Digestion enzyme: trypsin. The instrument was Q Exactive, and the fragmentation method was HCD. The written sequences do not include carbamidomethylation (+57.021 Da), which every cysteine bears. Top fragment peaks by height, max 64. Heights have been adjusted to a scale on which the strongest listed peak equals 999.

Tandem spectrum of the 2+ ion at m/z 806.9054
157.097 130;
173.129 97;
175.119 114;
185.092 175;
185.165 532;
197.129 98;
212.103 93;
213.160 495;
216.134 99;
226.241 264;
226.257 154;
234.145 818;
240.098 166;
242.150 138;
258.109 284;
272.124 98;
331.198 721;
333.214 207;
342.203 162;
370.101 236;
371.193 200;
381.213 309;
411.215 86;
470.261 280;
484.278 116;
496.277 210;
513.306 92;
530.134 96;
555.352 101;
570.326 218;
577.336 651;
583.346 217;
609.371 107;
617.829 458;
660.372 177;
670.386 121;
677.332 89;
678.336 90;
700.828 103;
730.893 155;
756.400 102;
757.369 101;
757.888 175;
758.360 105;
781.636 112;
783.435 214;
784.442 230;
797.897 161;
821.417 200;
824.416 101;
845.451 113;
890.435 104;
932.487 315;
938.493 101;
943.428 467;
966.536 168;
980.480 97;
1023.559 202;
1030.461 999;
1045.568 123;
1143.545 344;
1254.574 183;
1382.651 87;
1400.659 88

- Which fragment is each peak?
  {"234.145": "y2", "381.213": "y3", "577.336": "y5", "943.428": "y8", "1030.461": "y9", "1143.545": "y10", "1400.659": "y12", "700.828": "y12 2+", "757.369": "y13 2+", "213.160": "b2", "342.203": "b3", "470.261": "b4", "583.346": "b5", "216.134": "y2-H2O", "660.372": "y6-H3PO4", "845.451": "y8-H3PO4", "932.487": "y9-H3PO4", "1045.568": "y10-H3PO4", "1254.574": "y11-NH3", "938.493": "b9-H3PO4", "185.165": "a2", "555.352": "a5", "797.897": "parent-H2O 2+", "197.129": "int(PV)", "240.098": "int(EQ-H2O)", "242.150": "int(QL)", "258.109": "int(EQ)", "371.193": "int(LEQ)", "484.278": "int(LEQL)"}

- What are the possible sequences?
  VLEQLSGQT[Phospho]PVFSK [confident, 99%]

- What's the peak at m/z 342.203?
  That peak, m/z 342.203, is b3: the first 3 residues (VLE), charge 1+.

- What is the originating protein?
  Large ribosomal subunit protein uL5z (RPL11A, P42795), residues 38 to 51 (not unique: other genes encoding it, 5).

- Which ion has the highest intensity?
  m/z 1030.461 corresponds to y9, i.e. the last 9 residues (SGQTPVFSK), charge 1+.